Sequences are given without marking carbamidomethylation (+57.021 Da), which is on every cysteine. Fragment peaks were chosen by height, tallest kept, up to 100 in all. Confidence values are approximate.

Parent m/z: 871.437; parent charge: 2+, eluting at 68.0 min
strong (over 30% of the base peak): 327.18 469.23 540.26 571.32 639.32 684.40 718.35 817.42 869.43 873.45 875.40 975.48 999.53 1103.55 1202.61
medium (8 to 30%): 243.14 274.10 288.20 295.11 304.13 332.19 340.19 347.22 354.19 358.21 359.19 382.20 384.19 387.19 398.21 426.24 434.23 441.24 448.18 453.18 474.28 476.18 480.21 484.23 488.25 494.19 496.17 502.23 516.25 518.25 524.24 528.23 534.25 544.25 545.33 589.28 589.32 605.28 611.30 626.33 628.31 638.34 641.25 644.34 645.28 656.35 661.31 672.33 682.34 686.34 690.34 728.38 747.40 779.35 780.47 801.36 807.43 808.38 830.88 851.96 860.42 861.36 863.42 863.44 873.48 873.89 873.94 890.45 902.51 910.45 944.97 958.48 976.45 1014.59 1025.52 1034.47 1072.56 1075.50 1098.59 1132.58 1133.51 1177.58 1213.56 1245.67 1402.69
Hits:
1. [Delta:H(2)C(2)]-LAEEAVQSAVEAWGQK - 90%
Modified residues: an acetaldehyde adduct on the N-terminus
Calculated mass: 1740.8683 Da
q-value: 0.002
Measured neutral mass: 1740.859 Da
Identified fragments: y3 (332.19), b3 (340.19), int(SAVE) (387.19), a4 (441.24), b4 (469.23), y9^2+ (488.25), b5 (540.26), y5 (589.32), y12-H2O^2+ (628.31), y6 (718.35), y7 (817.42), y9 (975.48), y10 (1103.55), y11 (1202.61), y13 (1402.69)

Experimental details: The sample was obtained from Arabidopsis thaliana. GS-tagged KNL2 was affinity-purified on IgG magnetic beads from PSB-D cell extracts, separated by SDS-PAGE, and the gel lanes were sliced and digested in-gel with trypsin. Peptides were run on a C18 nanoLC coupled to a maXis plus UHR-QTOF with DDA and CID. Sample conditions: extract: IgG bead affinity purification, in-gel tryptic digest. Protein digestion was performed with trypsin. The mass spectrometer used for acquisition was maXis.